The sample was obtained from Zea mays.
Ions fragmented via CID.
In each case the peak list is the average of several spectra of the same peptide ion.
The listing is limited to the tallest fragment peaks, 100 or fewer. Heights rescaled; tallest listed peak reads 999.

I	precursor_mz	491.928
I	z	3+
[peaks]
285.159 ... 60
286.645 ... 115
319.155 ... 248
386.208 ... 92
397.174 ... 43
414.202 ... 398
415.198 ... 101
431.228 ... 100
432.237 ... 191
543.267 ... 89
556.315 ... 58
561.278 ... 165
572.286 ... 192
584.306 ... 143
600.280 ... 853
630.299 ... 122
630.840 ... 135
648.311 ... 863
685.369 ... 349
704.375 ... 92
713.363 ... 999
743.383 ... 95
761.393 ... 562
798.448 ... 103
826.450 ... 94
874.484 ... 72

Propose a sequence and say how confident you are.
RQEWLLSELN(deam)GK (0.99)

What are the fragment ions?
285.159 [b2] | 319.155 [y3] | 386.208 [a3] | 397.174 [b3-NH3] | 414.202 [b3] | 415.198 [b3 13C] | 432.237 [y4] | 543.267 [y5-H2O] | 561.278 [y5] | 572.286 [a4] | 600.280 [b4] | 630.299 [y6-H2O] | 648.311 [y6] | 685.369 [a5] | 713.363 [b5] | 743.383 [y7-H2O] | 761.393 [y7] | 798.448 [a6] | 826.450 [b6] | 874.484 [y8]